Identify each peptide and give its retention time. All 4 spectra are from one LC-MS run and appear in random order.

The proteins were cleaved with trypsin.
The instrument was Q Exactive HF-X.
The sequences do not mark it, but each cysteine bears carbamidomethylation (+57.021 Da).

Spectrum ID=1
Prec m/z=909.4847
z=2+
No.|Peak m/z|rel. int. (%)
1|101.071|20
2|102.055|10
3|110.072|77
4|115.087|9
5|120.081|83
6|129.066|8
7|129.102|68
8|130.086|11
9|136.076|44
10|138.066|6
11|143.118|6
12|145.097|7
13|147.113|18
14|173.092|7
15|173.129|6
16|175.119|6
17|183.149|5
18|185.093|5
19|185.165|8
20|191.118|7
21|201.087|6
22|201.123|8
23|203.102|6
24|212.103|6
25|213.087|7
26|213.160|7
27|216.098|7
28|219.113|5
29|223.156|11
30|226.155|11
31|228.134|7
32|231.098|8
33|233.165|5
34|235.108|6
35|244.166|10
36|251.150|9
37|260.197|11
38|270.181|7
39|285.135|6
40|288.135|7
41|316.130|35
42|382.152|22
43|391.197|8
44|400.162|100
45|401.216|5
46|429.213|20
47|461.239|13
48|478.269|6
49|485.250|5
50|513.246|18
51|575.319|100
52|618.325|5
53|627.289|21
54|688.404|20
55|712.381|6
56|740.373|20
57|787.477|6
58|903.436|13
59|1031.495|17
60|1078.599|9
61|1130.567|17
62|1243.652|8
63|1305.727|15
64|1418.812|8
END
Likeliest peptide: DFHINLYQVLPW(+31.99)LK (0.90)
Peak identities:
| m/z | ion |
|---|---|
| 147.113 | y1 |
| 260.197 | y2 |
| 478.269 | y3 |
| 575.319 | y4 |
| 688.404 | y5 |
| 787.477 | y6 |
| 1078.599 | y8 |
| 1305.727 | y10 |
| 1418.812 | y11 |
| 400.162 | b3 |
| 513.246 | b4 |
| 627.289 | b5 |
| 740.373 | b6 |
| 903.436 | b7 |
| 1031.495 | b8 |
| 1130.567 | b9 |
| 1243.652 | b10 |
| 129.102 | y1-H2O |
| 130.086 | y1-NH3 |
| 461.239 | y3-NH3 |
| 382.152 | b3-H2O |
| 235.108 | a2 |
| 485.250 | a4 |
| 712.381 | a6 |
| 185.165 | VL-CO internal |
| 213.160 | VL internal |
| 223.156 | HI-CO internal |
| 228.134 | IN internal |
| 251.150 | HI internal |
| 285.135 | FH internal |
| 288.135 | PW(+31.99)-CO internal |
| 316.130 | PW(+31.99) internal |
| 391.197 | NLY internal |
| 429.213 | LPW(+31.99) internal |
| 101.071 | imm. Q |
| 110.072 | imm. H |
| 120.081 | imm. F |
| 136.076 | imm. Y |
RT (min): 67.3

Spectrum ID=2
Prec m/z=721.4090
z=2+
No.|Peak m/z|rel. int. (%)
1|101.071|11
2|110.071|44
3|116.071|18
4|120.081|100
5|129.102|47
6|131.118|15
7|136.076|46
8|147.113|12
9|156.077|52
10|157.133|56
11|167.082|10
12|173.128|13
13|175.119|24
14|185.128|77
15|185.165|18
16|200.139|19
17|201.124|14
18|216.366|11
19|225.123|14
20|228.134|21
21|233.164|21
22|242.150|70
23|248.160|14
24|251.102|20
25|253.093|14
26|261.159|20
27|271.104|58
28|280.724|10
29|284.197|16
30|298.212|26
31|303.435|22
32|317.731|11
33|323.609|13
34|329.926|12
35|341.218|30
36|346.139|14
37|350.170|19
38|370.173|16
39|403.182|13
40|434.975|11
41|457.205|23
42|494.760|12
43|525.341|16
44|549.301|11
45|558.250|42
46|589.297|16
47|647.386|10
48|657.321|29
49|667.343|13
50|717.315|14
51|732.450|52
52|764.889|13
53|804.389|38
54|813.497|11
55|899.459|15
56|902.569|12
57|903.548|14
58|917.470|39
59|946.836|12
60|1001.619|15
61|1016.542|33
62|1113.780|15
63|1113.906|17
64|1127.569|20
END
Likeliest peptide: ALLQVLFVTSVDH (0.99)
Peak identities:
| m/z | ion |
|---|---|
| 156.077 | y1 |
| 271.104 | y2 |
| 370.173 | y3 |
| 457.205 | y4 |
| 558.250 | y5 |
| 657.321 | y6 |
| 804.389 | y7 |
| 917.470 | y8 |
| 1016.542 | y9 |
| 185.128 | b2 |
| 298.212 | b3 |
| 525.341 | b5 |
| 253.093 | y2-H2O |
| 899.459 | y8-H2O |
| 1127.569 | y10-NH3 |
| 157.133 | a2 |
| 173.128 | VT-CO internal |
| 200.139 | QV-CO internal |
| 201.124 | VT internal |
| 228.134 | QV internal |
| 233.164 | LF-CO internal |
| 242.150 | LQ internal |
| 261.159 | LF internal |
| 341.218 | LQV internal |
| 403.182 | TSVD internal |
| 101.071 | imm. Q |
| 110.071 | imm. H |
| 120.081 | imm. F |
RT (min): 66.7

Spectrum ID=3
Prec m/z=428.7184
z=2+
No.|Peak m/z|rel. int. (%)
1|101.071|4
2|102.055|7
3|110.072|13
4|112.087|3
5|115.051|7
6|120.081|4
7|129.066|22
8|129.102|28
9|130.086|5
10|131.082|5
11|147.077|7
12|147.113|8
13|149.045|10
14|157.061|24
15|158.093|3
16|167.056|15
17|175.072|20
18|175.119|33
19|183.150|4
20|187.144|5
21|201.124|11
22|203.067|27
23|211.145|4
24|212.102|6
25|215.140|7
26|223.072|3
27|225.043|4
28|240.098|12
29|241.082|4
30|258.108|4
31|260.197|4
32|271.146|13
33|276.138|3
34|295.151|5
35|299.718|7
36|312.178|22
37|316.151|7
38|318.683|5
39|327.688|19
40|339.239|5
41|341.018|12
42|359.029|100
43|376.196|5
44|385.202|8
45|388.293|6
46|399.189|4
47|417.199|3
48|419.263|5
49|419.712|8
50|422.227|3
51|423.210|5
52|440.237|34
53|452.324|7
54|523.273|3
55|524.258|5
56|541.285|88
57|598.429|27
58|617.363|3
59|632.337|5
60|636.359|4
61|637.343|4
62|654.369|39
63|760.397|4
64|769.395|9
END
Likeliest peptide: SDLTQHR (0.99)
Peak identities:
| m/z | ion |
|---|---|
| 175.119 | y1 |
| 312.178 | y2 |
| 440.237 | y3 |
| 541.285 | y4 |
| 271.146 | y4++ |
| 654.369 | y5 |
| 327.688 | y5++ |
| 769.395 | y6 |
| 385.202 | y6++ |
| 203.067 | b2 |
| 316.151 | b3 |
| 417.199 | b4 |
| 158.093 | y1-NH3 |
| 295.151 | y2-NH3 |
| 422.227 | y3-H2O |
| 423.210 | y3-NH3 |
| 523.273 | y4-H2O |
| 524.258 | y4-NH3 |
| 636.359 | y5-H2O |
| 637.343 | y5-NH3 |
| 318.683 | y5-H2O++ |
| 376.196 | y6-H2O++ |
| 399.189 | b4-H2O |
| 175.072 | a2 |
| 419.712 | precursor-H2O++ |
| 187.144 | LT-CO internal |
| 215.140 | LT internal |
| 101.071 | imm. Q |
| 110.072 | imm. H |
| 112.087 | imm. R-NH3 |
RT (min): 16.8

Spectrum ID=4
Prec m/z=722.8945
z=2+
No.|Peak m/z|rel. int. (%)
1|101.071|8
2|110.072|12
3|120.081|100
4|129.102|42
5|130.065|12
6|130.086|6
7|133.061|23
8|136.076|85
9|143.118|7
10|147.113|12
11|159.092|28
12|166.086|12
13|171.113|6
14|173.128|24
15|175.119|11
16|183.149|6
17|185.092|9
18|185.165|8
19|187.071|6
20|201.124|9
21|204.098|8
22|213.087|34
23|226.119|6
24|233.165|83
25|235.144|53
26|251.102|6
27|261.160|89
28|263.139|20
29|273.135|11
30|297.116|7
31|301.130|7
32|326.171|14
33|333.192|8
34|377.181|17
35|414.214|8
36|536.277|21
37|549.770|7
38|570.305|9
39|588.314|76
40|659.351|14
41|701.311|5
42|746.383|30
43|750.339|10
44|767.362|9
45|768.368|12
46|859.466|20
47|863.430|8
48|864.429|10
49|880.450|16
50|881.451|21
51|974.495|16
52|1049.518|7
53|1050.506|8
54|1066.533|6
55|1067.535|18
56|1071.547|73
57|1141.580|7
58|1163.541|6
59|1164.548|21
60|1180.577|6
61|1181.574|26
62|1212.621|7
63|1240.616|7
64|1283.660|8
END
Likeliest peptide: FLIPDISAPGTWK (0.99)
Peak identities:
| m/z | ion |
|---|---|
| 147.113 | y1 |
| 333.192 | y2 |
| 588.314 | y5 |
| 659.351 | y6 |
| 746.383 | y7 |
| 859.466 | y8 |
| 974.495 | y9 |
| 1071.547 | y10 |
| 536.277 | y10++ |
| 261.160 | b2 |
| 129.102 | y1-H2O |
| 130.086 | y1-NH3 |
| 570.305 | y5-H2O |
| 233.165 | a2 |
| 173.128 | IS-CO internal |
| 185.092 | PD-CO internal |
| 201.124 | IS internal |
| 213.087 | PD internal |
| 226.119 | APG internal |
| 326.171 | IPD internal |
| 120.081 | imm. F |
| 159.092 | imm. W |
RT (min): 63.9